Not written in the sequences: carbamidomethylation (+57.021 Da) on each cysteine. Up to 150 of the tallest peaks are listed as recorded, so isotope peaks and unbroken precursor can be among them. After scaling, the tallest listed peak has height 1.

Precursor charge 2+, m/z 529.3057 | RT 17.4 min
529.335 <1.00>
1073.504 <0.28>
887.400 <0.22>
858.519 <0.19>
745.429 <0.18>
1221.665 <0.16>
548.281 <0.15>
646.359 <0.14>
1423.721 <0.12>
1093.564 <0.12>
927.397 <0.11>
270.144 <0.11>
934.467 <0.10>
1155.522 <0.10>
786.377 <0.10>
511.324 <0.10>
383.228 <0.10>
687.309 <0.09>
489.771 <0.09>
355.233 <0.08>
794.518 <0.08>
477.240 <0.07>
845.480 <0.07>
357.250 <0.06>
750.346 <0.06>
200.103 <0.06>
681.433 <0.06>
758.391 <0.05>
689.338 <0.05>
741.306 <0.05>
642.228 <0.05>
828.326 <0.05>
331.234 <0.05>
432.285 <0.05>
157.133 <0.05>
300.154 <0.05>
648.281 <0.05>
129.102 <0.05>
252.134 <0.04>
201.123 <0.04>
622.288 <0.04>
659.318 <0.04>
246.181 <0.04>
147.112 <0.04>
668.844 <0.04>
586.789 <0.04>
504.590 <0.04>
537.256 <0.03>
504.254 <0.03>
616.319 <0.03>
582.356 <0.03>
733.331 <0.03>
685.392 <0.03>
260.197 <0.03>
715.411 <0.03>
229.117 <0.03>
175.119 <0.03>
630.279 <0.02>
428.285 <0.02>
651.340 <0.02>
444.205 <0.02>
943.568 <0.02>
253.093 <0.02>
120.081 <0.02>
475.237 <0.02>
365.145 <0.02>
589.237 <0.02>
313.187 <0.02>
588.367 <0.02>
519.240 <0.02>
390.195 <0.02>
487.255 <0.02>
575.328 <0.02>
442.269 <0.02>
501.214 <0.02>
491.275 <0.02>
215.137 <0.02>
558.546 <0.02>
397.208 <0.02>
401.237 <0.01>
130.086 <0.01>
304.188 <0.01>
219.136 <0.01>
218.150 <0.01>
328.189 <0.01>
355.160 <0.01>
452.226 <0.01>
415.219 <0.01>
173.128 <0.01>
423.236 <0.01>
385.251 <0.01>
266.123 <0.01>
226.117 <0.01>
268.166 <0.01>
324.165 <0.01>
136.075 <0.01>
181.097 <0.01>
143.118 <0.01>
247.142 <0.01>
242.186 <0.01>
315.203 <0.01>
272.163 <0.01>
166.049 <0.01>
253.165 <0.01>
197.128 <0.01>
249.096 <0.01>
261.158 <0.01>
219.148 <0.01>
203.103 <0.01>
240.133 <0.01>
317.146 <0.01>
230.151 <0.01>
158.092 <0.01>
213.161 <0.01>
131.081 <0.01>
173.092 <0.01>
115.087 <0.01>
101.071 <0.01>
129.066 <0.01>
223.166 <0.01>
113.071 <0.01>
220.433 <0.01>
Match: AQLVAM(ox)APIK
Probability correct: 99%
Close rivals: nothing close
Modifications: oxidation on M6; Monoisotopic mass: 1056.6002 Da; Precursor mass error: -3.1 ppm; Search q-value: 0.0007; Protein's organism: Chlamydomonas reinhardtii; Measured neutral mass: 1056.597 Da; Order taken from the database: A1-Q2
Peak assignments: 147.112 [y1] | 260.197 [y2] | 357.250 [y3] | 428.285 [y4] | 575.328 [y5] | 646.359 [y6] | 745.429 [y7] | 858.519 [y8] | 200.103 [b2] | 313.187 [b3] | 129.102 [y1-H2O] | 130.086 [y1-NH3] | 242.186 [y2-H2O] | 511.324 [y5-CH4SO] | 681.433 [y7-CH4SO] | 794.518 [y8-CH4SO] | 101.071 [imm Q]

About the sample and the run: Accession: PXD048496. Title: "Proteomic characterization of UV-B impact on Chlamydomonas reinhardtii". organism=Chlamydomonas reinhardtii. Sample conditions: material: cells, membrane-enriched pellet; treatment: UV-B; time: 16 h; medium: High Salt Medium. Proteins were subjected to digestion with trypsin. Spectra were acquired on Q Exactive HF.